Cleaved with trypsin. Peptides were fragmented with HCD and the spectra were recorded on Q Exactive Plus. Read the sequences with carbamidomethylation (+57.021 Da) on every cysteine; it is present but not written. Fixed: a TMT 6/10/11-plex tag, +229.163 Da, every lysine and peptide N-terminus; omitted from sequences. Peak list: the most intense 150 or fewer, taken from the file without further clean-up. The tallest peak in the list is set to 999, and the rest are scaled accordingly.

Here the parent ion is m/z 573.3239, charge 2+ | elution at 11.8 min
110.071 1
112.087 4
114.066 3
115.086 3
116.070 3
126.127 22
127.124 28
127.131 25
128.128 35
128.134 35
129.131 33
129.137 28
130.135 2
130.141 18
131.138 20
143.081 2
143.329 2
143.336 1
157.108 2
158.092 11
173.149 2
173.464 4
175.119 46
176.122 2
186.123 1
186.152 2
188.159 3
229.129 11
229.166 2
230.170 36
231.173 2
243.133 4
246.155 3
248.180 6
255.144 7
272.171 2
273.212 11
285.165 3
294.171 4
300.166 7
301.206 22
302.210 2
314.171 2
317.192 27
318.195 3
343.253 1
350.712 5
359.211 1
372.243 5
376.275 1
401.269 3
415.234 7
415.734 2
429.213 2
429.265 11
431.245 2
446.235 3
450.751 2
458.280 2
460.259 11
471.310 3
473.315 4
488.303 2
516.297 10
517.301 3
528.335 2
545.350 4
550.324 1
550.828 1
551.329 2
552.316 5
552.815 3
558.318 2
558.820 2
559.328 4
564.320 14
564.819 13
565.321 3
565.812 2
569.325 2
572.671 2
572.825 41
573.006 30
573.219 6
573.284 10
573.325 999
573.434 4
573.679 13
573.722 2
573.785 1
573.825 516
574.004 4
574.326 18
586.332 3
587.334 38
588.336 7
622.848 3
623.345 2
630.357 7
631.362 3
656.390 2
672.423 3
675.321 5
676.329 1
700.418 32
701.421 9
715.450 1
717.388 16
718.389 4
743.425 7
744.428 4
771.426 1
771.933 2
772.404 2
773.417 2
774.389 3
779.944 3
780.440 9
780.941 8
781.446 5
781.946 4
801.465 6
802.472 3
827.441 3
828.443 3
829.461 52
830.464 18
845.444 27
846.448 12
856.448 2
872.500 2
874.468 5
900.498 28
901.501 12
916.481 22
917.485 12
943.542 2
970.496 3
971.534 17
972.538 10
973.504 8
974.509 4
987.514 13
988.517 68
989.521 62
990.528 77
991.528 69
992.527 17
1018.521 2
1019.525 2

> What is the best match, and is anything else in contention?
AQSALEAAR
Assignment confidence: near certain

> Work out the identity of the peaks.
112.087 = immonium R-NH3, 115.086 = int(AA-CO), 126.127 = reporter, 127.124 = reporter, 127.131 = reporter, 128.128 = reporter, 128.134 = reporter, 129.131 = reporter, 129.137 = reporter, 130.135 = reporter, 130.141 = reporter, 131.138 = reporter, 143.081 = int(AA), 157.108 = y1-H2O, 158.092 = y1-NH3, 175.119 = y1, 176.122 = y1+i, 229.129 = y2-NH3, 230.170 = tag ion, 231.173 = tag ion+i, 243.133 = int(LE), 246.155 = y2, 273.212 = a1, 300.166 = y3-NH3, 301.206 = b1, 302.210 = b1+i, 314.171 = int(ALE), 317.192 = y3, 318.195 = y3+i, 401.269 = a2, 429.213 = y4-NH3, 429.265 = b2, 446.235 = y4, 488.303 = a3, 516.297 = b3, 517.301 = b3+i, 564.320 = precursor-H2O²⁺, 564.819 = precursor-H2O²⁺+i, 565.321 = precursor-H2O²⁺+2i, 569.325 = b4-H2O, 573.325 = precursor²⁺, 587.334 = b4, 588.336 = b4+i, 630.357 = y6, 631.362 = y6+i, 672.423 = a5, 700.418 = b5, 701.421 = b5+i, 717.388 = y7, 718.389 = y7+i, 801.465 = a6, 802.472 = a6+i, 827.441 = y8-H2O, 829.461 = b6, 830.464 = b6+i, 845.444 = y8, 846.448 = y8+i, 872.500 = a7, 900.498 = b7, 901.501 = b7+i, 943.542 = a8, 971.534 = b8, 972.538 = b8+i
Probably co-isolated: AAVGAGSMPR (2+), giving 272.171 = y2, 372.243 = b2, 471.310 = b3, 528.335 = b4, 656.390 = b6, 675.321 = y7, 743.425 = b7, 774.389 = y8, 874.468 = b8